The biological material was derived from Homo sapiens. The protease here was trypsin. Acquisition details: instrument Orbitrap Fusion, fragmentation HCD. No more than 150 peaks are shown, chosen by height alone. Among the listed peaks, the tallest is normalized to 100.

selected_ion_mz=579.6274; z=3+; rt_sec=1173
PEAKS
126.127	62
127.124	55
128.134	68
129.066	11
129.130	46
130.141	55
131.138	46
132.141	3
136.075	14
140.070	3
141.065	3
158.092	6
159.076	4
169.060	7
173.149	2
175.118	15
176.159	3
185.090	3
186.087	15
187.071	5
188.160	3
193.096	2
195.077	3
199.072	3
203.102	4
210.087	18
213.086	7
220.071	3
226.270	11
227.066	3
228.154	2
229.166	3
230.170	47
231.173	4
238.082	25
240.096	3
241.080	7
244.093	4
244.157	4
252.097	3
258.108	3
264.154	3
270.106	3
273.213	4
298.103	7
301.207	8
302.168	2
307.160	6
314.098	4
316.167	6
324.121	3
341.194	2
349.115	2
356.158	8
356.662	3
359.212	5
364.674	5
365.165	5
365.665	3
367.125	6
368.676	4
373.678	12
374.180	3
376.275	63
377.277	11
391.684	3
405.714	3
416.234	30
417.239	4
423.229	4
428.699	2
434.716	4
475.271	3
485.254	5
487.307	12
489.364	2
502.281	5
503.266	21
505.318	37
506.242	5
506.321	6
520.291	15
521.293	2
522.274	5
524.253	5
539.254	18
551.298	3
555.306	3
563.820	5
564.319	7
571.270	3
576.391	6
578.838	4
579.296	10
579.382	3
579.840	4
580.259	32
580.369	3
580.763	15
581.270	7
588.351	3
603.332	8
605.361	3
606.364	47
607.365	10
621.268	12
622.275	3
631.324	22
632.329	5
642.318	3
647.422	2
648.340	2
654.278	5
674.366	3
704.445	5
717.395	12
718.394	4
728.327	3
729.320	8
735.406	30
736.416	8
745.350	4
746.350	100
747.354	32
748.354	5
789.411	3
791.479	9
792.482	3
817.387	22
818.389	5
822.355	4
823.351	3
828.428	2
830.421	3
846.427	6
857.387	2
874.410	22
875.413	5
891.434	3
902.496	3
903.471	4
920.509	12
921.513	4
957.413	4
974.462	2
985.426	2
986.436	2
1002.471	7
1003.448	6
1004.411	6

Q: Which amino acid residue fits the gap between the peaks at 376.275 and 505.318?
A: The spacing comes out at 129.043. That corresponds to glutamate (E), residue mass 129.043.

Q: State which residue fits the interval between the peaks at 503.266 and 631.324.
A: The difference is 128.058, which corresponds to glutamine (Q), residue mass 128.059.

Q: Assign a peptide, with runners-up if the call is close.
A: (tmt)-ADSQDAGQETEK(tmt) (near certain, 99%)

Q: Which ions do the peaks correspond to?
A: 126.127 reporter ion, 127.124 reporter ion, 128.134 reporter ion, 129.066 int AG, 129.130 reporter ion, 130.141 reporter ion, 131.138 reporter ion, 132.141 reporter ion iso1, 158.092 int GQ-CO, 159.076 int DA-CO, 186.087 int GQ, 187.071 int DA, 230.170 cleaved tag, 231.173 cleaved tag iso1, 240.096 int QE-H2O, 244.093 int QD, 244.157 y2-H2O²⁺, 258.108 int QE, 273.213 a1, 301.207 b1, 376.275 y1, 377.277 y1 iso1, 416.234 b2, 417.239 b2 iso1, 423.229 y5-H2O²⁺, 475.271 a3, 485.254 b3-H2O, 487.307 y2-H2O, 503.266 b3, 505.318 y2, 506.321 y2 iso1, 588.351 y3-H2O, 603.332 a4, 606.364 y3, 607.365 y3 iso1, 631.324 b4, 632.329 b4 iso1, 717.395 y4-H2O, 718.394 y4-H2O iso1, 729.320 b5-NH3, 735.406 y4, 746.350 b5, 747.354 b5 iso1, 748.354 b5 iso2, 817.387 b6, 818.389 b6 iso1, 857.387 b7-NH3, 874.410 b7, 875.413 b7 iso1, 1002.471 b8

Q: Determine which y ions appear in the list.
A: y1, y2, y3 and y4.

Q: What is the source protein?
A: A-kinase anchor protein 12 (AKAP12, Q02952), residues 1585 to 1596.